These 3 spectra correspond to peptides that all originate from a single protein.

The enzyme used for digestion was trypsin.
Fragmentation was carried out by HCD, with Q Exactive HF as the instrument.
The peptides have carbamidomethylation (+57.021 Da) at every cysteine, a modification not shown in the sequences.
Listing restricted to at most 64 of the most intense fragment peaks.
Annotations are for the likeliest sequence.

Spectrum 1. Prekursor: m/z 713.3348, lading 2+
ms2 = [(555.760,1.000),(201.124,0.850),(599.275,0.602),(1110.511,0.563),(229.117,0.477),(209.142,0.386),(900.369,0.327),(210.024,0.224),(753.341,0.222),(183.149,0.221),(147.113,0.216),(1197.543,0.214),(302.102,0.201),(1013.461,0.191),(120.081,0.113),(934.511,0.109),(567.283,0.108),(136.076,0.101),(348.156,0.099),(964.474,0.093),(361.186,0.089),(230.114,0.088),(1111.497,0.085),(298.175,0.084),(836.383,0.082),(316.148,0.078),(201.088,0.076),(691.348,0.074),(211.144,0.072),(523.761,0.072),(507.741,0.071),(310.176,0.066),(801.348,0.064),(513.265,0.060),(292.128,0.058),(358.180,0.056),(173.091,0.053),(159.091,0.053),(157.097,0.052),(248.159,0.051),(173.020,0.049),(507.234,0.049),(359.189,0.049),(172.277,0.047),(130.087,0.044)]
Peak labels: 147.11 -> y1+ +K; 310.18 -> y2+ +Y; 567.28 -> y5+ +GEA; 753.34 -> y7+ +AD; 900.37 -> y8+ +M[+15.9949]; 1013.46 -> y9+ +L; 507.23 -> y9++; 1110.51 -> y10+ +P; 555.76 -> y10++; 1197.54 -> y11+ +S; 599.28 -> y11++; 229.12 -> b2+ +DI; 316.15 -> b3+ +S; 130.09 -> y1-NH3+; 836.38 -> y8-CH4SO+; 523.76 -> y10-CH4SO++; 201.12 -> a2+; 173.09 -> internal EA-CO; 183.15 -> internal PL-CO; 201.09 -> internal EA; 211.14 -> internal PL; 298.18 -> internal ISP; 358.18 -> internal PLM[+15.9949]; 136.08 -> immonium Y
Best match: DISPLM[+15.9949]ADGEAYK [99%]

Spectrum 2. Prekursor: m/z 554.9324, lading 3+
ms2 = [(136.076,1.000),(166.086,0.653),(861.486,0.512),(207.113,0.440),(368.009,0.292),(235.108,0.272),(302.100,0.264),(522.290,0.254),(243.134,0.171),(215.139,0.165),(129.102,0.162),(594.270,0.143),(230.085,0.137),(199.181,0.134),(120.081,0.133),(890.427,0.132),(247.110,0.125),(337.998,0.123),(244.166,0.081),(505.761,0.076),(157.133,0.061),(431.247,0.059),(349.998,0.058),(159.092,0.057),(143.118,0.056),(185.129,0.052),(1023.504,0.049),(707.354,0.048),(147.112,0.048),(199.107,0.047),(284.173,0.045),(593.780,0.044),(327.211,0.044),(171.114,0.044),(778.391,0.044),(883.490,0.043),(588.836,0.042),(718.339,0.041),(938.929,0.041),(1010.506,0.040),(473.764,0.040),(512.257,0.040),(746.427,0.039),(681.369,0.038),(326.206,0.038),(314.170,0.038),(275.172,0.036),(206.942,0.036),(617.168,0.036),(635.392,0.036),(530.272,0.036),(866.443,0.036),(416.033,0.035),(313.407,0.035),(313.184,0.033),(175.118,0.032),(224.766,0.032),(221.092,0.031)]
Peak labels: 147.11 -> y1+ +K; 284.17 -> y2+ +H; 594.27 -> y4+ +YM[+15.9949]; 707.35 -> y5+ +L; 778.39 -> y6+ +A; 1023.50 -> y9+ +GTS; 512.26 -> y9++; 593.78 -> y10++ +Y; 235.11 -> b2+ +YA; 129.10 -> y1-H2O+; 530.27 -> y4-CH4SO+; 207.11 -> a2+; 314.17 -> internal ALE; 136.08 -> immonium Y
Best match: YALEYGTSALYM[+15.9949]HK [99%]

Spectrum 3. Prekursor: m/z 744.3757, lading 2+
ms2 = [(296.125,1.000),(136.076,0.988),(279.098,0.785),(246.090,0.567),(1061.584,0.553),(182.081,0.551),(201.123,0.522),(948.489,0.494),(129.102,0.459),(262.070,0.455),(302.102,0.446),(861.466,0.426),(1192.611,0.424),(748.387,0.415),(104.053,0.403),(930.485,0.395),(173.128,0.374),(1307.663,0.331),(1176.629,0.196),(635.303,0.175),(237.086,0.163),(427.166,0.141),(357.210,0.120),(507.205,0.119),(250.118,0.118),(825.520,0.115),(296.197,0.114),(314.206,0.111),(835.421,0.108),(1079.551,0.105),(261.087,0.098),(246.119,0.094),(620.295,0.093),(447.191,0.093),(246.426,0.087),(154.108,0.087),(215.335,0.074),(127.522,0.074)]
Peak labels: 182.08 -> y1+ +Y; 296.13 -> y2+ +N; 427.17 -> y3+ +M; 357.21 -> b3+ +IKD; 635.30 -> b5+ +YD; 748.39 -> b6+ +I; 861.47 -> b7+ +L; 948.49 -> b8+ +S; 1061.58 -> b9+ +L; 1192.61 -> b10+ +M; 279.10 -> y2-NH3+; 930.49 -> b8-H2O+; 173.13 -> internal LS-CO; 201.12 -> internal LS; 246.09 -> internal MN; 296.20 -> internal ILS-H2O; 314.21 -> internal ILS; 507.21 -> internal DYDI; 104.05 -> immonium M; 136.08 -> immonium Y
Best match: IKDYDILSLMNY [99%]

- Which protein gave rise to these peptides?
  Adenine phosphoribosyltransferase (apt, A0A3Q8CCK5, Liquorilactobacillus hordei).

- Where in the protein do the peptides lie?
  DISPLMADGEAYK (24-36), YALEYGTSALYMHK (94-107), IKDYDILSLMNY (161-172).

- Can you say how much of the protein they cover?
  Of 172 residues, they cover 39 (23%).